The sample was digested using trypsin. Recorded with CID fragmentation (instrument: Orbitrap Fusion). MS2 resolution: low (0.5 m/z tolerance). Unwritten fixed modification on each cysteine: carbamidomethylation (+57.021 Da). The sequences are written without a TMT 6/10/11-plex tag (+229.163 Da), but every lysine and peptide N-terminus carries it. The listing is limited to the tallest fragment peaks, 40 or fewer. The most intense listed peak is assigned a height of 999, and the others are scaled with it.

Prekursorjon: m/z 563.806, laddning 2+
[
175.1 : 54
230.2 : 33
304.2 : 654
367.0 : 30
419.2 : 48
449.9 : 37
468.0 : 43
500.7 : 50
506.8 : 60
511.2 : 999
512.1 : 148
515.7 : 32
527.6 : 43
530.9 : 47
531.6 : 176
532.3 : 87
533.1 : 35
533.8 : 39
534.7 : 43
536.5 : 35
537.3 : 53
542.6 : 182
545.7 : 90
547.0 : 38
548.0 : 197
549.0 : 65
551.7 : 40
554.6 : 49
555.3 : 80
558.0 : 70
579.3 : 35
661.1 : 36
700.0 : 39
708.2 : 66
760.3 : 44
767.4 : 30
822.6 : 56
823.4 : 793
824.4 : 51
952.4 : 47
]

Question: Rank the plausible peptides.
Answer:
  HVLEDER	almost certain, 99%

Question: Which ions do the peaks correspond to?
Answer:
823.4 → b5
304.2 → y2
548.0 → y4
708.2 → b4
549.0 → y4+i
175.1 → y1
824.4 → b5+i
419.2 → y3
952.4 → b6
760.3 → y6
661.1 → y5
579.3 → b3
367.0 → b1

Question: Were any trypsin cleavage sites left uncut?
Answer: Zero.